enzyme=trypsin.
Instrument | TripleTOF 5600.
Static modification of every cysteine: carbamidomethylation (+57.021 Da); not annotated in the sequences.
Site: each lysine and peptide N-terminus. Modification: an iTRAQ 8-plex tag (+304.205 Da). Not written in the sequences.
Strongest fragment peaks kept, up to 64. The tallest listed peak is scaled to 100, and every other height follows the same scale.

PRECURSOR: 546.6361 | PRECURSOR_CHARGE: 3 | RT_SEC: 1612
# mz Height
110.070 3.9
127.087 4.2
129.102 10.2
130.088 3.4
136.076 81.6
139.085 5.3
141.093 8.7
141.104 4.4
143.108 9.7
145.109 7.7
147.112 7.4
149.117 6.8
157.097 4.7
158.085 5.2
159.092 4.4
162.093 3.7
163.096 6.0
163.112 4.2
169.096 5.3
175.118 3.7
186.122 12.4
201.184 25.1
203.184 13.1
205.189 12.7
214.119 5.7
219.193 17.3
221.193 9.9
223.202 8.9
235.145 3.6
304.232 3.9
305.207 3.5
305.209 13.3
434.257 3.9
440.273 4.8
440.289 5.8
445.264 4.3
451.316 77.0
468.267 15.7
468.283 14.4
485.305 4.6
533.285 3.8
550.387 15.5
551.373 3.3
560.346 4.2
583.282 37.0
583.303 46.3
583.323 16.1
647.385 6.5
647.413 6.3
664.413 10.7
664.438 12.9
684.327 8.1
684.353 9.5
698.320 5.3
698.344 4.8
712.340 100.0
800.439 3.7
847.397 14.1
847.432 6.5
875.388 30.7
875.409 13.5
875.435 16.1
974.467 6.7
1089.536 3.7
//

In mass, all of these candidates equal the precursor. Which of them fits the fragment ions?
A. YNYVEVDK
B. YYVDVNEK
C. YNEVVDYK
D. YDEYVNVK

D, that is, YDEYVNVK. The b and y ions that match come to 2 for A, 2 for B, 2 for C and 8 for D.

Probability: 99%
Matched peaks:
712.340 → b3
136.076 → immonium Y
451.316 → y1
583.303 → b2
550.387 → y2
468.283 → b1
875.409 → b4
664.438 → y3
186.122 → internal-VN-CO
684.353 → a3
974.467 → b5
647.413 → y3-NH3
214.119 → internal-VN
440.273 → a1